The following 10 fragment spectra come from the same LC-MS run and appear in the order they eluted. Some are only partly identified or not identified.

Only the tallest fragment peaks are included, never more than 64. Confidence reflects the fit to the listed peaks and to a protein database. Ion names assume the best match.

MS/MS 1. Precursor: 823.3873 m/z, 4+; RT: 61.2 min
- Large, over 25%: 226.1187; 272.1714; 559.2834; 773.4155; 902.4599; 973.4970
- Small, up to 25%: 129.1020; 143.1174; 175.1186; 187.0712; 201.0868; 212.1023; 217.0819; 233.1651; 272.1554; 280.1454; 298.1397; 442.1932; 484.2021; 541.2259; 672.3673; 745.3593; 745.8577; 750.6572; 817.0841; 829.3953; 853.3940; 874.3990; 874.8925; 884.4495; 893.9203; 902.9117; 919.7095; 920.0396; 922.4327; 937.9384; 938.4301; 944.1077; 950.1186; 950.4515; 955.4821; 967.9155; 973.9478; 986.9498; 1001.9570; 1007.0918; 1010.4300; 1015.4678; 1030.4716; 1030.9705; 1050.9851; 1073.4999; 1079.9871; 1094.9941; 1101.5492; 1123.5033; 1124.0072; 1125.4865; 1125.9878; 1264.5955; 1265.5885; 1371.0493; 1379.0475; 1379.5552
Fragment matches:
175.1186	y_1
187.0712	int(EG)
201.0868	int(AE)
217.0819	b_2
226.1187	int(PQ)
280.1454	y_5(2+)
298.1397	int(PAE)
442.1932	b_4
484.2021	int(QPEE)
541.2259	int(PAEGEG)
559.2834	y_5
672.3673	y_6
773.4155	y_7
884.4495	y_8-18
893.9203	b_19-17(2+)
902.4599	y_8
937.9384	b_20(2+)
950.4515	y_30(3+)
955.4821	y_9-18
973.4970	y_9
1030.9705	b_22(2+)
1101.5492	y_11
1124.0072	b_24(2+)
What it could be:
#1 SEPQPEEGSPAGGQK(me3)GGAPAEGEGAAETLPEASR - 30%

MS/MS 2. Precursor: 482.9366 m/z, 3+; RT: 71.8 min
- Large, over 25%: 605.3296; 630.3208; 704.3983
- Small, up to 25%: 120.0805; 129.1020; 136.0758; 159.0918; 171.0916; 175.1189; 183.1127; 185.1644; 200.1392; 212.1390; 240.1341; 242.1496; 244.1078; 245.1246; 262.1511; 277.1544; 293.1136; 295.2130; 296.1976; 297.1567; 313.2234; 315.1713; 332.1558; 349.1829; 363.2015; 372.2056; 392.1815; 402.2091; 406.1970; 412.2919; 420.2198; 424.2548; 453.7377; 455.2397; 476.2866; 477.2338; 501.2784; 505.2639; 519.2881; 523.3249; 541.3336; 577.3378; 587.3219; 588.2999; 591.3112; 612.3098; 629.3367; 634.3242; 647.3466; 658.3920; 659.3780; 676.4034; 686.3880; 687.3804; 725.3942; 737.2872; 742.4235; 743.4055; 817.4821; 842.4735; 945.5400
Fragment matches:
136.0758	Y immonium
175.1189	y_1
183.1127	b_2-17
200.1392	b_2
245.1246	y_2-17
262.1511	y_2
277.1544	int(IY)
293.1136	int(YE)
295.2130	b_3-18
296.1976	b_3-17
313.2234	b_3
332.1558	y_3-17
349.1829	y_3
363.2015	y_7-18(2+)
372.2056	y_7(2+)
392.1815	int(YEV)
402.2091	y_4-18
406.1970	int(IYE)
420.2198	y_4
476.2866	b_4
477.2338	int(AIYE)
501.2784	y_5-18
505.2639	int(IYEV)
519.2881	y_5
577.3378	a_5
587.3219	b_5-18
588.2999	b_5-17
605.3296	b_5
612.3098	y_6-18
630.3208	y_6
676.4034	a_6
686.3880	b_6-18
704.3983	b_6
725.3942	y_7-18
743.4055	y_7
817.4821	b_7
842.4735	y_8
What it could be:
#1 KAIYEVLQ(-nh3)VASSR - 75%

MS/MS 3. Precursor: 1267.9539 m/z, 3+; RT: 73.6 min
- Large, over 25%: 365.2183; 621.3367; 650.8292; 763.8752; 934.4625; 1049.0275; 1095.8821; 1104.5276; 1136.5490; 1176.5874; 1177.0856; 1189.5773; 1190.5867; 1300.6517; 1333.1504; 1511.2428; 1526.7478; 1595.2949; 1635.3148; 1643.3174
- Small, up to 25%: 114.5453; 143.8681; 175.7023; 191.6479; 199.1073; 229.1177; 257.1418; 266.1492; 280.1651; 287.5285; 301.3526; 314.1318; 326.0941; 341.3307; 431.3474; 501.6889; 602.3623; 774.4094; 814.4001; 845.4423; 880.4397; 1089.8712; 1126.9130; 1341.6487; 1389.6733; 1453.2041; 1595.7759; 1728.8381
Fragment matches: no assignments
What it could be: no peptide assigned

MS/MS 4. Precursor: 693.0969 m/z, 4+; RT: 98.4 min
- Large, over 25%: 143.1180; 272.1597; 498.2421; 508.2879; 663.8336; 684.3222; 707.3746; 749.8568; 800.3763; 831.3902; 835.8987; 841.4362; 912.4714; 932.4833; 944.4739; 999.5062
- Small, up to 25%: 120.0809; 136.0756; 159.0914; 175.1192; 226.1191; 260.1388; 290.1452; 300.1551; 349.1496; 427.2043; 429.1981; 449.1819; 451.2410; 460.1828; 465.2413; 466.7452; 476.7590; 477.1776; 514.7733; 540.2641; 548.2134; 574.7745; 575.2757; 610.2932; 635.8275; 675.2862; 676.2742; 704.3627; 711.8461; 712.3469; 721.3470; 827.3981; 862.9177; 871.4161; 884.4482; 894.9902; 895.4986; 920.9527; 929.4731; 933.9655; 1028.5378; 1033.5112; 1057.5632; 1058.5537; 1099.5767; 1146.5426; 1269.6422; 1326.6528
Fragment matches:
120.0809	F immonium
159.0914	W immonium
175.1192	y_1
226.1191	int(PQ)
272.1597	a_2
290.1452	y_2
300.1551	b_2
427.2043	y_3
429.1981	b_3
465.2413	b_7(2+)
498.2421	y_4
514.7733	b_8(2+)
540.2641	b_4-17
663.8336	y_11(2+)
684.3222	y_5
704.3627	b_5
712.3469	y_12-18(2+)
721.3470	y_12(2+)
749.8568	y_13(2+)
800.3763	y_14(2+)
831.3902	y_6
835.8987	y_15(2+)
871.4161	y_16(2+)
920.9527	y_17(2+)
929.4731	b_7
944.4739	y_7
1028.5378	b_8
1033.5112	y_19(2+)
1057.5632	y_8
1099.5767	b_9
1269.6422	y_10
1326.6528	y_11
What it could be:
#1 LE(cam)EKFPQVAATGDGPDIIFWAHDR - 40%
#2 (cam)-LEEKFPQVAATGDGPDIIFWAHDR - 30%
Localization is not certain.

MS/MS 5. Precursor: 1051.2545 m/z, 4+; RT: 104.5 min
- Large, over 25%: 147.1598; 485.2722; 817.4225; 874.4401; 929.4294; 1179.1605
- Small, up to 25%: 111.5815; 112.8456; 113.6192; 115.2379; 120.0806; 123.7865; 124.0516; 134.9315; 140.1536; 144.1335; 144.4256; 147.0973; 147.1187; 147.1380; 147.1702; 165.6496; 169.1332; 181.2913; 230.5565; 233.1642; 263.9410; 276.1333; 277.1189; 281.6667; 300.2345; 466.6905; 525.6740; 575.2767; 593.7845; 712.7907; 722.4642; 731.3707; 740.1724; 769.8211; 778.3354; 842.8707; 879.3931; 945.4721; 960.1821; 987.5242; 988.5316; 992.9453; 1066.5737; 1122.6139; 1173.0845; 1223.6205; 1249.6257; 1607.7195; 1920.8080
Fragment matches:
120.0806	F immonium
233.1642	a_2
485.2722	y_5
817.4225	y_8
842.8707	b_15-18(2+)
874.4401	y_9
987.5242	y_10
988.5316	y_10+i
992.9453	b_18-17(2+)
1607.7195	b_28(2+)
What it could be:
#1 LFPVC(cam)HDSDESDTAKAVEVQNKPM(ox)IEWALGGFQPSGPK isolated at M+1 - 40%
#2 LFPVC(cam)HDSDESDTAKAVEVQN(deam)KPM(ox)IEWALGGFQPSGPK - 10%
The extra dalton could be deamidation or an isotope peak.

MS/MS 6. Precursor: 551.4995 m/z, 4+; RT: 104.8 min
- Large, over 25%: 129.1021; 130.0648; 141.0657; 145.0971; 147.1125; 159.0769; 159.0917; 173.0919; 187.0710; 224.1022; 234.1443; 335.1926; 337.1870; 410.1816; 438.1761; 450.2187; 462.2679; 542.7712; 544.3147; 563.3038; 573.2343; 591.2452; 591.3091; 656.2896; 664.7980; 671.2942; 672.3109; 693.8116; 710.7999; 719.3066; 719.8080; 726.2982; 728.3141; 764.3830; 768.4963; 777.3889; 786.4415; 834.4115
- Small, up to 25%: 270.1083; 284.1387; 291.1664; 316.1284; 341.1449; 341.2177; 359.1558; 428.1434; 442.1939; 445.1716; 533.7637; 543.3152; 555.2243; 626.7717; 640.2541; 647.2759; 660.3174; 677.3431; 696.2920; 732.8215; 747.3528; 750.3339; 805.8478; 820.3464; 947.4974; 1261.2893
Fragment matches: no assignments
What it could be: unknown

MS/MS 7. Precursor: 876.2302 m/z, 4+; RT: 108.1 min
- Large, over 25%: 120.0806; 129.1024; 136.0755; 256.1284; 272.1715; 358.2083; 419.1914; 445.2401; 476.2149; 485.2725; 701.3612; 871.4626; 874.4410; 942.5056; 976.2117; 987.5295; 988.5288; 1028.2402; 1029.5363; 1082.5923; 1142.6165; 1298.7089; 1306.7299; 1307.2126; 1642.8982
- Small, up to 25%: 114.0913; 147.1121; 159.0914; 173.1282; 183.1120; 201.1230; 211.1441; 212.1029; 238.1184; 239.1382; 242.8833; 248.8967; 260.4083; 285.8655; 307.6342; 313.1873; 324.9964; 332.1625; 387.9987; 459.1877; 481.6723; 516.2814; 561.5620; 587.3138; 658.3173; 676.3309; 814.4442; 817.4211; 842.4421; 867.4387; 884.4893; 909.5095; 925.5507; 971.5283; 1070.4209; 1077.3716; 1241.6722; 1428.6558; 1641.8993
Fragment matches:
114.0913	a_1
120.0806	F immonium
129.1024	y_1-18
136.0755	Y immonium
147.1121	y_1
173.1282	int(VT-28)
183.1120	int(VT-18)
201.1230	int(VT)
211.1441	int(LP)
212.1029	int(PN)
238.1184	b_2-18
256.1284	b_2
313.1873	int(PSK)
358.2083	y_3
419.1914	b_3
445.2401	y_4
459.1877	b_4-17
476.2149	b_4
516.2814	y_5
587.3138	y_6
658.3173	b_6-18
676.3309	b_6
701.3612	y_7
814.4442	y_8
871.4626	y_9
942.5056	y_10
1029.5363	y_11
1142.6165	y_12
1241.6722	y_13
1298.7089	y_14
1306.7299	y_26(2+)
1641.8993	y_17
1642.8982	y_17+i
What it could be:
#1 (ac)-VNYGVTVLPTFKGQPSKPFVGVLSAGINAASPNK isolated at M+2 - 99%
Mods: acetylation on the N-terminus; Formula: C161H255N41O46; Order not fixed by the main ion series: V1-N2, V5-T6, V7-L8, P9-K17, P18-V20, P32-N33

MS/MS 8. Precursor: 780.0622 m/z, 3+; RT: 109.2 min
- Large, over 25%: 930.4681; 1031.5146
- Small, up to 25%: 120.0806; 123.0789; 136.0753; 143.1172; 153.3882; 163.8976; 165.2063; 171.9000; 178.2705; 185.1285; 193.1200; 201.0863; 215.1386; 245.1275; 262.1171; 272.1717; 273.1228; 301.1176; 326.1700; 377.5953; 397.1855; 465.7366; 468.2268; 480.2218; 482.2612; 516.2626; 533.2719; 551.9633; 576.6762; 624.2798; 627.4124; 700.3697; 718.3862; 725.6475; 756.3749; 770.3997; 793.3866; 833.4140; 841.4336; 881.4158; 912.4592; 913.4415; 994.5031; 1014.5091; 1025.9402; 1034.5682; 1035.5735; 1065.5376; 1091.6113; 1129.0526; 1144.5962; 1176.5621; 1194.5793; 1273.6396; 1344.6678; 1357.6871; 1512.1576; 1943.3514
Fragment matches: no assignments
What it could be: no peptide assigned

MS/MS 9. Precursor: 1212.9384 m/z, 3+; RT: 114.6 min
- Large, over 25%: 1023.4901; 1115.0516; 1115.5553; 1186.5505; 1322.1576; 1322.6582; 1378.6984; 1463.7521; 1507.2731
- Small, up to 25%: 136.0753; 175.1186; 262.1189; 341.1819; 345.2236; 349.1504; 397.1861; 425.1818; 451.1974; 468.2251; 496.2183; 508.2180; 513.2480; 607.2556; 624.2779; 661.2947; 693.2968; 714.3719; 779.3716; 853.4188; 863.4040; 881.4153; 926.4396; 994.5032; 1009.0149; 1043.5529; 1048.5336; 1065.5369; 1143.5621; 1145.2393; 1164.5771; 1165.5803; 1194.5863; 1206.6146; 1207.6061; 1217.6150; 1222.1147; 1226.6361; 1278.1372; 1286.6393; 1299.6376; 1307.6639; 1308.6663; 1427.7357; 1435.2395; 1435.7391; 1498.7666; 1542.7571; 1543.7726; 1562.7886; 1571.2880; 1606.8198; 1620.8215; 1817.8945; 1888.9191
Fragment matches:
136.0753	Y immonium
175.1186	y_1
262.1189	b_3
341.1819	int(PDK)
345.2236	y_3
349.1504	int(GGYA)
397.1861	a_4
425.1818	b_4
468.2251	a_5
496.2183	b_5
607.2556	b_6-17
624.2779	b_6
661.2947	y_5-17
693.2968	b_7-18
714.3719	y_11(2+)
779.3716	y_6
853.4188	a_9
863.4040	b_9-18
881.4153	b_9
926.4396	y_7
994.5032	b_10
1009.0149	y_16(2+)
1023.4901	y_8
1065.5369	b_11
1115.0516	y_18(2+)
1115.5553	y_18(2+)+i
1165.5803	y_19(2+)
1186.5505	y_9
1194.5863	b_12
1217.6150	b_23-17(2+)
1222.1147	y_20(2+)
1278.1372	y_21-17(2+)
1286.6393	y_21(2+)
1299.6376	y_10
1307.6639	b_13
1308.6663	b_13+i
1322.1576	y_22(2+)
1322.6582	y_22(2+)+i
1378.6984	y_23(2+)
1427.7357	y_11
1435.2395	y_24(2+)
1435.7391	y_24(2+)+i
1463.7521	y_25(2+)
1498.7666	y_26-17(2+)
1507.2731	y_26(2+)
1542.7571	y_12
1543.7726	y_12+i
1562.7886	y_27-17(2+)
1571.2880	y_27(2+)
1606.8198	y_28(2+)
1817.8945	y_14
1888.9191	y_15
What it could be:
#1 FGGYAQSGLLAEITPDKAFQDKLYPFTW(diox)DAVR - 85%
Mods: dioxidation on W28; Formula: C169H246N40O50; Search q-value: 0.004; Order not fixed by the main ion series: F1-G3, P15-D16, F19-Q20, T27-D29, A30-V31

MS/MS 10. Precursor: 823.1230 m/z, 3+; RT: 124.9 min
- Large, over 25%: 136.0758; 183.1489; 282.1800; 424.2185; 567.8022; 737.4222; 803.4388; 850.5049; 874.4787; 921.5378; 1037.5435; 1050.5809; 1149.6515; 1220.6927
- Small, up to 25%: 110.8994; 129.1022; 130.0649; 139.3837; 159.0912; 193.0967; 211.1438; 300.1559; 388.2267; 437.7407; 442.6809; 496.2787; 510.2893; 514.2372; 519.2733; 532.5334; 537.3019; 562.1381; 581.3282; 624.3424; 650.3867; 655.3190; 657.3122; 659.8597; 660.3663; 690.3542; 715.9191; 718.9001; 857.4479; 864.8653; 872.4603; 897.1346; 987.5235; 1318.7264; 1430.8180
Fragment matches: no assignments
What it could be: unknown

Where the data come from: The sample under study is from Homo sapiens. Cross-linking mass spectrometry of recombinant DNMT3A1 (residues 1-427) bound to H3Kc36me2-modified nucleosomes, to map the interfaces between the methyltransferase and the nucleosome. All runs come from one cross-linked complex and are repeat injections or replicates, with no condition groups. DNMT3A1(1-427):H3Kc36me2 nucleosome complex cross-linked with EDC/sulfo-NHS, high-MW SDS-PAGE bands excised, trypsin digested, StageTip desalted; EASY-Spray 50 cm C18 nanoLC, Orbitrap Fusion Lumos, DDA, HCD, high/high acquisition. Sample conditions: material: recombinant DNMT3A1 (1-427) in complex with H3Kc36me2 nucleosomes; treatment: EDC/sulfo-NHS cross-linking; extract: gel bands above DNMT3A1 1-427, tryptic digest. The digesting enzyme was trypsin. Instrument: Orbitrap Fusion Lumos.